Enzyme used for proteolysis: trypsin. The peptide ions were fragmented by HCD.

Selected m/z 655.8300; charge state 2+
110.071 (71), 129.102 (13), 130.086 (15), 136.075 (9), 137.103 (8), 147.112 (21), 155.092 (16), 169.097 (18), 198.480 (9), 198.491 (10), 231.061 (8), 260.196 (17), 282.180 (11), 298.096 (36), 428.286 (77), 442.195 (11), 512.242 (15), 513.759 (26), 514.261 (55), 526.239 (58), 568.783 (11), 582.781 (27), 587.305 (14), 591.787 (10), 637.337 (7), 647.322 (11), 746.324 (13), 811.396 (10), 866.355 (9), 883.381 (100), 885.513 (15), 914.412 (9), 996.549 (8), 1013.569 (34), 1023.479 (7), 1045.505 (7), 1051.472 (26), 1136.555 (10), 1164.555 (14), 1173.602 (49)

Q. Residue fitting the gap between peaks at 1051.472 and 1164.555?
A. Observed difference: 113.083. Matching residue: leucine or isoleucine (L/I). Residue mass: 113.084.

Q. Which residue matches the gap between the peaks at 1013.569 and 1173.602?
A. A residue mass of 160.031, that of cysteine (C) with carbamidomethylation, matches the observed gap of 160.033.

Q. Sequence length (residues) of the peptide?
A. Residues: 11.

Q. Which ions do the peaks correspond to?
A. 147.112 = y1+ +K; 260.196 = y2+ +I; 428.286 = y4+ +PA; 885.513 = y8+; 1013.569 = y9+ +Q; 1173.602 = y10+ +C(cam); 587.305 = y10++; 298.096 = b2+ +HC(cam); 883.381 = b7+; 442.195 = b7++; 1051.472 = b9+ +PA; 526.239 = b9++; 1164.555 = b10+ +I; 582.781 = b10++; 129.102 = y1-H2O+; 130.086 = y1-NH3+; 996.549 = y9-NH3+; 866.355 = b7-NH3+; 1023.479 = a9+; 1136.555 = a10+; 647.322 = p-NH3++; 169.097 = PA internal; 282.180 = PAI internal; 110.071 = Imm-H

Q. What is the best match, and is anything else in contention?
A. HC(cam)QSVRDPAIK 90%

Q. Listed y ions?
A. y1, y2, y4, y8, y9 and y10.

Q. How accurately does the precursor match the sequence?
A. Calculated m/z: 655.8353; error: -8.1 ppm.

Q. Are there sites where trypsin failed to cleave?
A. The count is 1, after R6.